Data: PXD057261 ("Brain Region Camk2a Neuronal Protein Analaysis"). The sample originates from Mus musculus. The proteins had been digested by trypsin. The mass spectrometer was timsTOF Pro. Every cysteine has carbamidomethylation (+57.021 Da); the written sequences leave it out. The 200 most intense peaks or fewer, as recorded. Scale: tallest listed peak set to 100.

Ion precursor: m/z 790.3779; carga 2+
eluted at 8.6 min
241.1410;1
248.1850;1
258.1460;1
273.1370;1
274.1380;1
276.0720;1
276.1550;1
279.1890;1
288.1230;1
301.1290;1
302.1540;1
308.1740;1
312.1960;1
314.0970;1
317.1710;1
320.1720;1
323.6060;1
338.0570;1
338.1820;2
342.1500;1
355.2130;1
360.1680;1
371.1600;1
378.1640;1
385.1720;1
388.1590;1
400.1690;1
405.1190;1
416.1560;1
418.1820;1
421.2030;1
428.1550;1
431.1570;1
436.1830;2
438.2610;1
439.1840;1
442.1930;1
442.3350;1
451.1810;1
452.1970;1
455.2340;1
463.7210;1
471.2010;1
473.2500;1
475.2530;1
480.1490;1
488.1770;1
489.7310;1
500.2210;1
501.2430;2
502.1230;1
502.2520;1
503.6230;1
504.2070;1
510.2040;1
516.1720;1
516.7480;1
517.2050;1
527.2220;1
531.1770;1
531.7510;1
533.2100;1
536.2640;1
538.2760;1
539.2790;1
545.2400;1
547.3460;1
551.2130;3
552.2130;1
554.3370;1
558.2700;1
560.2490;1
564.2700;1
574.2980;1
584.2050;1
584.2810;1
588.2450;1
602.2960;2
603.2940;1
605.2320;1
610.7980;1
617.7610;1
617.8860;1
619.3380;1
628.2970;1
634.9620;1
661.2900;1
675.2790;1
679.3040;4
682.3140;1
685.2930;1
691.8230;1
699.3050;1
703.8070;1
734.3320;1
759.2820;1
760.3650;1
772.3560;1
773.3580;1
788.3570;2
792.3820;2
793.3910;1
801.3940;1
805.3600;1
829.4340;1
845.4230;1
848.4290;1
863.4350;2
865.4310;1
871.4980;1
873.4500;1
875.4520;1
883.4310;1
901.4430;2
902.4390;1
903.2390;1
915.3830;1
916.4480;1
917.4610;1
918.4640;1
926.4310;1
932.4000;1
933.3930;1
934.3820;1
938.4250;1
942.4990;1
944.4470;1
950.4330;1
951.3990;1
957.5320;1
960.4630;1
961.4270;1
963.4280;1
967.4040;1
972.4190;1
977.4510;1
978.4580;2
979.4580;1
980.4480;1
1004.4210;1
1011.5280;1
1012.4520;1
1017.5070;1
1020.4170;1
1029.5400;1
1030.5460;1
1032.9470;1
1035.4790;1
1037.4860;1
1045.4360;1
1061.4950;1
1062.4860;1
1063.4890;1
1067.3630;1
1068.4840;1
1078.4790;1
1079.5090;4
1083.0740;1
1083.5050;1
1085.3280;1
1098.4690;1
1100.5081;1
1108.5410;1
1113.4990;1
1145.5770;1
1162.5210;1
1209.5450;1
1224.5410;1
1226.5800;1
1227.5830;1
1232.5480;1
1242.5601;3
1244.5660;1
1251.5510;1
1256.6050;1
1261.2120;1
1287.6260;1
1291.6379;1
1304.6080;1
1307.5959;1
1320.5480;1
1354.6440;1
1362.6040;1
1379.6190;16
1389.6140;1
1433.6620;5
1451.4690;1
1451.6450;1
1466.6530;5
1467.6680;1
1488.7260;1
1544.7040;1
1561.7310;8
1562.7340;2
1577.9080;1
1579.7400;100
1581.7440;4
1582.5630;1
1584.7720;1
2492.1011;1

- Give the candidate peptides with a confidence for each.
  LSHYTDAIKDCEK [almost certain]

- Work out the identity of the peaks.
  1579.7400 precursor; 1379.6190 y11; 1466.6530 y12; 1433.6620 b12; 1079.5090 y9; 679.3040 y5; 1242.5601 y10; 551.2130 y4; 338.1820 b3; 792.3820 y6; 788.3570 b7; 863.4350 y7; 501.2430 b4; 436.1830 y3; 901.4430 b8; 978.4580 y8; 602.2960 b5; 1362.6040 y11-NH3; 320.1720 b3-H2O; 473.2500 a4; 584.2810 b5-H2O; 760.3650 a7; 902.4390 b8 isotope; 517.2050 internal-HYTD; 699.3050 b6-H2O; 552.2130 y4 isotope; 1029.5400 b9; 845.4230 y7-H2O; 793.3910 y6 isotope; 883.4310 b8-H2O; 1061.4950 y9-H2O; 661.2900 y5-H2O; 979.4580 y8 isotope; 1304.6080 b11; 603.2940 b5 isotope; 574.2980 a5; 258.1460 y2-H2O; 276.1550 y2; 418.1820 y3-H2O; 451.1810 internal-YTDA; 564.2700 b10-NH3++; 1224.5410 y10-H2O; 533.2100 y4-H2O; 388.1590 internal-SHY; 873.4500 a8; 961.4270 y8-NH3; 489.7310 y8++; 1030.5460 b9 isotope; 1011.5280 b9-H2O; 531.7510 y9-NH3++; 1467.6680 y12 isotope; 960.4630 y8-H2O

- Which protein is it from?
  Small glutamine-rich tetratricopeptide repeat-containing protein beta (Sgtb, Q8VD33), residues 132 to 144.